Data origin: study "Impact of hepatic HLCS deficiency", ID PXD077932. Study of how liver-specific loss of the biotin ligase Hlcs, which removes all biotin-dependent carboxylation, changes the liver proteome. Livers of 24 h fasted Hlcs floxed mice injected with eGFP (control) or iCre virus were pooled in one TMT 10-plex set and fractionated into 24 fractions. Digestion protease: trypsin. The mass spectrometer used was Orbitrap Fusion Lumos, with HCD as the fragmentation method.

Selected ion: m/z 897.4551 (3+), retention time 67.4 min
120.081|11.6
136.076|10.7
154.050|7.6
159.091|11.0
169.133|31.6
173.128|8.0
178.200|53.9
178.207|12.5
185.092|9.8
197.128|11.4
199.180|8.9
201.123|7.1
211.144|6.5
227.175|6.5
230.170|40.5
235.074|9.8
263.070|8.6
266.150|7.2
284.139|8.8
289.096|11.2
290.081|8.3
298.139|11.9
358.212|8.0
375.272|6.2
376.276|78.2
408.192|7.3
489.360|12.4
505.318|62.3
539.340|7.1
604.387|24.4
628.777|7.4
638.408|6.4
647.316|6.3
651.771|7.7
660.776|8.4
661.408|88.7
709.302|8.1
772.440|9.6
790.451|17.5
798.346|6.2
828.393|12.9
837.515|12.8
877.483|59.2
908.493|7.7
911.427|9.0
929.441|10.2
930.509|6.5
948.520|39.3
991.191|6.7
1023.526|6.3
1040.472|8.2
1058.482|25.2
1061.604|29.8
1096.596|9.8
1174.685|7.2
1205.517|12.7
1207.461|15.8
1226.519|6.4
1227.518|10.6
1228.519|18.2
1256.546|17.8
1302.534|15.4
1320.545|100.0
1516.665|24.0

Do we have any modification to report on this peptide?
Yes; oxidation on M10 and a TMT 6/10/11-plex tag on K22.

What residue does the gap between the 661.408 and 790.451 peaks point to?
gap=129.043; residue=glutamate (E); residue mass=129.043

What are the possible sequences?
IPFYGSYTEM[Oxidation]DPVIIASEGVEK[TMT6plex] (prob. 98%)

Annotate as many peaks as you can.
120.081 -> imm(F); 136.076 -> imm(Y); 169.133 -> PV-CO internal; 197.128 -> PV internal; 199.180 -> II-CO internal; 211.144 -> b2; 227.175 -> II internal; 230.170 -> intact tag; 235.074 -> M[Oxidation]D-CO internal; 263.070 -> M[Oxidation]D internal; 358.212 -> b3; 376.276 -> y1; 408.192 -> PFY internal; 505.318 -> y2; 604.387 -> y3; 647.316 -> b6-H2O; 661.408 -> y4; 772.440 -> y5-H2O; 790.451 -> y5; 828.393 -> b7; 877.483 -> y6; 911.427 -> b8-H2O; 929.441 -> b8; 930.509 -> y7-H2O; 948.520 -> y7; 1040.472 -> b9-H2O; 1058.482 -> b9; 1061.604 -> y8; 1174.685 -> y9; 1205.517 -> b10; 1256.546 -> b11-CH4SO; 1302.534 -> b11-H2O; 1320.545 -> b11; 1516.665 -> b13

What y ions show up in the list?
y1, y2, y3, y4, y5, y6, y7, y8 and y9.

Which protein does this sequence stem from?
Signal recognition particle subunit SRP54 (Srp54, P14576), residues 157 to 178 (not unique: other genes encoding it, 1).

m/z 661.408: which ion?
Peak m/z 661.408 -> y4: the last 4 residues (GVEK), charge 1+.

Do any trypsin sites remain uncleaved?
Missed cleavages: none.